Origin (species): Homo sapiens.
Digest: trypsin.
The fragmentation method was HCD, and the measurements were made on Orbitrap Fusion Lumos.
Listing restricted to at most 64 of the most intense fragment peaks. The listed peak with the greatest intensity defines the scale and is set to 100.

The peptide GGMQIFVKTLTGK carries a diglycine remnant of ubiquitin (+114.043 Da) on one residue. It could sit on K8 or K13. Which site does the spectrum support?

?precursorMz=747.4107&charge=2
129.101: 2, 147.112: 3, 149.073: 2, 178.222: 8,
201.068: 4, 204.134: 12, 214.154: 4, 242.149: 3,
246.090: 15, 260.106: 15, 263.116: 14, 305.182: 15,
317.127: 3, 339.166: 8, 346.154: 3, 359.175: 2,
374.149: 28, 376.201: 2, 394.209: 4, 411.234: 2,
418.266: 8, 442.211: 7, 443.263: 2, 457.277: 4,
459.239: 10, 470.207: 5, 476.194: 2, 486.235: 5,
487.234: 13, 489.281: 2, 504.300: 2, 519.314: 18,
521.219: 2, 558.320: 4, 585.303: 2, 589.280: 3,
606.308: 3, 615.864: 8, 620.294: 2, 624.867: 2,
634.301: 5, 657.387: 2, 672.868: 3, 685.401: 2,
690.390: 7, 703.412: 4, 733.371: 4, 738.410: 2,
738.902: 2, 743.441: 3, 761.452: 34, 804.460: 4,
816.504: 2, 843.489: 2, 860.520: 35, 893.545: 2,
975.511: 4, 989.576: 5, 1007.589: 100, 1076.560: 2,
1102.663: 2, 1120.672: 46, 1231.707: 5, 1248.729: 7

The site that agrees with y2 at 204.134, y3 at 305.182 and y5 at 519.314 is K8 and not K13. The modification resides on K8; written in full, GGMQIFVK(gg)TLTGK.

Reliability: very strong
Fragment annotation: 129.101 y1-H2O, 147.112 y1, 204.134 y2, 214.154 QI-CO internal, 242.149 QI internal, 246.090 b3, 260.106 MQ internal, 305.182 y3, 317.127 GMQ internal, 346.154 a4, 374.149 b4, 418.266 y4, 443.263 VK(gg)T internal, 457.277 K(gg)TL internal, 459.239 a5, 470.207 b5-NH3, 487.234 b5, 489.281 FVK(gg) internal, 504.300 y8++, 519.314 y5, 558.320 K(gg)TLT internal, 606.308 a6, 615.864 y10-H2O++, 624.867 y10++, 634.301 b6, 690.390 y11++, 733.371 b7, 738.410 prec-H2O++, 738.902 prec-NH3++, 743.441 y6-H2O, 761.452 y6, 843.489 y7-NH3, 860.520 y7, 975.511 b8, 989.576 y8-H2O, 1007.589 y8, 1076.560 b9, 1102.663 y9-H2O, 1120.672 y9, 1231.707 y10-NH3, 1248.729 y10